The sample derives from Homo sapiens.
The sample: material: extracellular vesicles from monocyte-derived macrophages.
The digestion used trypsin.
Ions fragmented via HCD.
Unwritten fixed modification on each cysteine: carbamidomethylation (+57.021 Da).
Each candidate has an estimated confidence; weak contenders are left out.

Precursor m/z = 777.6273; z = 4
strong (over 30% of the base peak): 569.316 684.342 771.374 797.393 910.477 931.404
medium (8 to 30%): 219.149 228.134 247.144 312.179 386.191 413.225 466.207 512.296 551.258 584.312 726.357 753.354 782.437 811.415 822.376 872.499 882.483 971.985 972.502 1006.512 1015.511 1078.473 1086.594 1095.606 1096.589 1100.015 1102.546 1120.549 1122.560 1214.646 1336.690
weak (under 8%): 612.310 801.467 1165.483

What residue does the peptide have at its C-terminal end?
Arginine (R).

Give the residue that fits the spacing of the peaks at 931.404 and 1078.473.
The separation is 147.069, consistent with phenylalanine (F) at residue mass 147.068.

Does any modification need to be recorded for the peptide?
Yes, specifically deamidation on N22.

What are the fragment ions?
312.179 = y2 +HR; 413.225 = y3 +T; 512.296 = y4 +V; 569.316 = y5 +G; 684.342 = y6 +N[+0.9840]; 771.374 = y7 +S; 386.191 = y7^2+; 931.404 = y8 +C; 466.207 = y8^2+; 1078.473 = y9 +F; 247.144 = b2 +VF; 612.310 = b5 +LDH; 726.357 = b6 +N; 797.393 = b7 +A; 910.477 = b8 +L; 1122.560 = b10 +PD; 1336.690 = b12 +TL; 782.437 = b14^2+ +KV; 1015.511 = b18^2+; 1006.512 = b18-H2O^2+; 219.149 = a2; 882.483 = a8

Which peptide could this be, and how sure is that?
VFLDHNALPDTLKVTYDSFCSN[+0.9840]GVTHR (99%)